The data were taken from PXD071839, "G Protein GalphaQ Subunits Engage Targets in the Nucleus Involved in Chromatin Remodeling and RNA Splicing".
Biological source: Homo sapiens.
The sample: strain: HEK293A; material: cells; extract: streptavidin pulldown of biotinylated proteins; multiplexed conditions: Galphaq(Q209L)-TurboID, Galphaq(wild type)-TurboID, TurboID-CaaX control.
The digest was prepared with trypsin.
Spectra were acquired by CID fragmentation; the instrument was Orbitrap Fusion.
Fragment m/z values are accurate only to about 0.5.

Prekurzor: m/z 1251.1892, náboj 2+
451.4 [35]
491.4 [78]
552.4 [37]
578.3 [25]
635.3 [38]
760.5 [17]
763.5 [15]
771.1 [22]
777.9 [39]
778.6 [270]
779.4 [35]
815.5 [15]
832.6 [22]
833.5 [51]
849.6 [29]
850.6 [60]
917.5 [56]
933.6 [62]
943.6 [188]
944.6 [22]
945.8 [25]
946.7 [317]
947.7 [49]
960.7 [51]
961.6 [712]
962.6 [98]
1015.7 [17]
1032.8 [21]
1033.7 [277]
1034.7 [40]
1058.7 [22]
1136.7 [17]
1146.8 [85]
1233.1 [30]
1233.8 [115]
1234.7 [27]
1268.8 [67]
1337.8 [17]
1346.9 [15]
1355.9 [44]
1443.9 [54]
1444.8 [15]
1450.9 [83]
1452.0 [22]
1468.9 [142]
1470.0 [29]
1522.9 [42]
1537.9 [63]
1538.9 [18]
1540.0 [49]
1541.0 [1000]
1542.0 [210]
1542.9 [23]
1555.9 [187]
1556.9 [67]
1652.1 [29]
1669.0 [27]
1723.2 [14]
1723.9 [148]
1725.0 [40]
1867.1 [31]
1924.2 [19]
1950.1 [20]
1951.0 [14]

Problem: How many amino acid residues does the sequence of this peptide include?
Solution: 19 amino acid residues.

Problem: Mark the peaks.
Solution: y1 = 451.4, y2 = 552.4, y4 = 778.6, y5 = 849.6, y6 = 946.7, y7 = 1033.7, y8 = 1146.8, y9 = 1233.8, y11 = 1443.9, y12 = 1541.0, y12++ = 771.1, y13 = 1669.0, y15 = 1867.1, y16 = 1924.2, b2 = 491.4, b3 = 578.3, b4 = 635.3, b6 = 833.5, b7 = 961.6, b8 = 1058.7, b10 = 1268.8, b11 = 1355.9, b12 = 1468.9, b13 = 1555.9, b15 = 1723.9, b17 = 1950.1, y4-H2O = 760.5, y5-NH3 = 832.6, y7-H2O = 1015.7, y12-H2O = 1522.9, y13-NH3 = 1652.1, b6-H2O = 815.5, b7-H2O = 943.6, b11-H2O = 1337.8, b12-H2O = 1450.9, b13-H2O = 1537.9, a7 = 933.6, y4 isotope = 779.4, y6 isotope = 947.7, y7 isotope = 1034.7, y9 isotope = 1234.7, y11 isotope = 1444.8, b12 isotope = 1470.0, y12 isotope = 1542.0, b13 isotope = 1556.9, b15 isotope = 1725.0, b17 isotope = 1951.0

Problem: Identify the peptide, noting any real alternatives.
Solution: (tmtpro)-ADSGPTQPPLSLSPAPETK(tmtpro) - secure